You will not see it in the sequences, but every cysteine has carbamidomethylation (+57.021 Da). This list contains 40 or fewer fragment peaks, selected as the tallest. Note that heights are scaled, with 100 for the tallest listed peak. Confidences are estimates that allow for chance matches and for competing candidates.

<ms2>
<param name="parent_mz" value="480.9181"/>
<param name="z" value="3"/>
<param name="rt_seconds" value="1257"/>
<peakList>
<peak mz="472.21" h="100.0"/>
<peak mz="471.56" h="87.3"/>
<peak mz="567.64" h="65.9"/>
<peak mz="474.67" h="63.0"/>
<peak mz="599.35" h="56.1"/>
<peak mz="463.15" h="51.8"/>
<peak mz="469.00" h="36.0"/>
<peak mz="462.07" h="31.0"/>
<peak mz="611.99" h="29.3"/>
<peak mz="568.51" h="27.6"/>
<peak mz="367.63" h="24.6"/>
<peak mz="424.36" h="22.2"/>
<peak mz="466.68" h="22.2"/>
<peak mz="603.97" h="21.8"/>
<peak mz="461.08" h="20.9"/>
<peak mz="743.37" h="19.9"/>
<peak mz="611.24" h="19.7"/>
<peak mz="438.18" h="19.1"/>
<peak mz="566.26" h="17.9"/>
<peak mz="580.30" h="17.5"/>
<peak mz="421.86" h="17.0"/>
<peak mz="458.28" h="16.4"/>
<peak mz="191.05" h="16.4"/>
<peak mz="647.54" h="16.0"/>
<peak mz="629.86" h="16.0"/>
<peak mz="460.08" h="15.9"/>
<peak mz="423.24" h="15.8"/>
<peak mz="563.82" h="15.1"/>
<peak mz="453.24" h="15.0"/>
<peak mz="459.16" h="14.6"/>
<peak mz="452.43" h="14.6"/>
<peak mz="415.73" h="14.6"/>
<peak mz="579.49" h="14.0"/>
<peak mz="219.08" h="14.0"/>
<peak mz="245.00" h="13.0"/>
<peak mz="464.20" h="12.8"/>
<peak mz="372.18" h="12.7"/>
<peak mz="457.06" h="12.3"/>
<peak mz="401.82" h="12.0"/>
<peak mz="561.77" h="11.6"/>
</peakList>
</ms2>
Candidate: FSHNLYLQGHPK (0.99)
Mods: none | Theoretical neutral mass: 1439.7310 Da | Matched intensity: 15% | Cleavages seen: 6 of 11 | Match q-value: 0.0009 | Precursor neutral mass: 1439.732 Da | Stretches of unproven order: N4-L5, Y6-L7, G9-K12
Fragment ions: 599.35 b5 or b10 2+ | 603.97 y10 2+ | 438.18 y4 | 566.26 y5 | 421.86 y7 2+ | 647.54 y11 2+ | 372.18 b3

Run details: Conditions of this sample: run type: standard; material: synthetic tryptic peptide pool. The fragmentation method was CID, and the measurements were made on Orbitrap Fusion ETD. Low-resolution MS/MS; allow 0.5 m/z on fragment masses. Source: synthetic peptides.